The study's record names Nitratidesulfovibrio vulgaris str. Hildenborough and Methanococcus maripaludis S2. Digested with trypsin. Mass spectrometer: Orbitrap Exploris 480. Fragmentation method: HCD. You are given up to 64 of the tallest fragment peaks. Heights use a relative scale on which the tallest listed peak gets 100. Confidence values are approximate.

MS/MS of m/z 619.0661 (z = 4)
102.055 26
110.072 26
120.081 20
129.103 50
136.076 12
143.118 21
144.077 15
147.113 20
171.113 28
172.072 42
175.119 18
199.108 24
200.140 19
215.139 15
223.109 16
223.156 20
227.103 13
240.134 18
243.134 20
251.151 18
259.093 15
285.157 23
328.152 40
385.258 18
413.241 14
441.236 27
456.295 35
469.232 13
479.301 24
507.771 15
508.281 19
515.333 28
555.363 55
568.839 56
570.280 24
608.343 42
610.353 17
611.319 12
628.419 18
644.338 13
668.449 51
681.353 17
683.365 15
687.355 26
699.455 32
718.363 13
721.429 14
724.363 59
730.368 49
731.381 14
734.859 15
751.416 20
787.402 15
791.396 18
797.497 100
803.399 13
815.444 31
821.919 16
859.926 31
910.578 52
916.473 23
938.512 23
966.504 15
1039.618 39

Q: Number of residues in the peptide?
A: Number of residues: 21.

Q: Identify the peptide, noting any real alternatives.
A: NGIEEVIHIKMEDDEIEGFKK [99%]

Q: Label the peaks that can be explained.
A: 129.103 is y1-H2O; 730.368 is y18^3; 172.072 is b2; 608.343 is y5; 859.926 is y14^2; 687.355 is y17^3; 102.055 is immonium E; 110.072 is immonium H; 479.301 is y4; 285.157 is b3; 916.473 is y15^2; 147.113 is y1; 120.081 is immonium F; 791.396 is y13^2; 144.077 is a2; 734.859 is y12^2; 721.429 is y6; 644.338 is y16^3; 611.319 is y15^3

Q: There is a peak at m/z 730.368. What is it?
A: At m/z 730.368: y18^3, corresponding to the last 18 residues (EEVIHIKMEDDEIEGFKK), charge 3+.

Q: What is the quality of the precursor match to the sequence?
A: That is an error of +5.9 ppm, since the calculated m/z is 619.0624.

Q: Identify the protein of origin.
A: Malate dehydrogenase (mdh, Q6LZI3, Methanococcus maripaludis), residues 279 to 299.

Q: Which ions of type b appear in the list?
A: b2 and b3.